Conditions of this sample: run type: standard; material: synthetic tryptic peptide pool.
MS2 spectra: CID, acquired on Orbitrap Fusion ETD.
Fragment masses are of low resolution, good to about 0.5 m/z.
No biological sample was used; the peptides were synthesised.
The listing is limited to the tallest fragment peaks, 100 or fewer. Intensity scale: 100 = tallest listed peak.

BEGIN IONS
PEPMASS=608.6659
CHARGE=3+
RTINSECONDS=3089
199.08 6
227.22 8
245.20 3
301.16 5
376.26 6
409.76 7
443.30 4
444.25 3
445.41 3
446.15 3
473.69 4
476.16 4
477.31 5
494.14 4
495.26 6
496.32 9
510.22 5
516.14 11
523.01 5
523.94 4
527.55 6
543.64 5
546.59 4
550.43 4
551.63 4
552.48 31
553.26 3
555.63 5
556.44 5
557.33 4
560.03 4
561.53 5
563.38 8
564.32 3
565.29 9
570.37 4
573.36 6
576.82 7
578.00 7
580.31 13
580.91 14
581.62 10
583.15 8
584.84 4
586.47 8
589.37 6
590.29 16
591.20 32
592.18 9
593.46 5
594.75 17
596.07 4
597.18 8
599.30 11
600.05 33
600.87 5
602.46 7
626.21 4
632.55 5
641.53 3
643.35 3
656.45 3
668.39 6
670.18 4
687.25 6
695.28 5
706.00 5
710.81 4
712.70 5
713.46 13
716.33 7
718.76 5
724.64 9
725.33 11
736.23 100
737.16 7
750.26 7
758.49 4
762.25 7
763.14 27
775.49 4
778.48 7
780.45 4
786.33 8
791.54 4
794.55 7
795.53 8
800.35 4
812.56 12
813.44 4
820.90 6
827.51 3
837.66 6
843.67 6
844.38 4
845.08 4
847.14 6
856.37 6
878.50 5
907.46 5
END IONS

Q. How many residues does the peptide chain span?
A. A total of 16 residues.

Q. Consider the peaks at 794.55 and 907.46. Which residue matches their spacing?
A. The gap equals 112.91 and corresponds to leucine or isoleucine (L/I), which has a residue mass of 113.08.

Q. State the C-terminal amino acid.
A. Leucine or isoleucine, i.e. L/I.

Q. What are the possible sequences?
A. {"HPMALHMVLPAHLPFL": 0.99}

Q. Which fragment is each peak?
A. y3+ at 376.26 | y7+ at 794.55 | y8+ at 907.46 | b6+ at 687.25 | b11++ at 600.05 | b13++ at 725.33 | b15+++ at 565.29 | b11-H2O++ at 591.20 | b9++ or b14+++ at 516.14

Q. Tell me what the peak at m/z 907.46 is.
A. m/z 907.46 = y8+; the last 8 residues (LPAHLPFL), charge 1+.

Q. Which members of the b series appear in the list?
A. b6, b11, b13 and b15.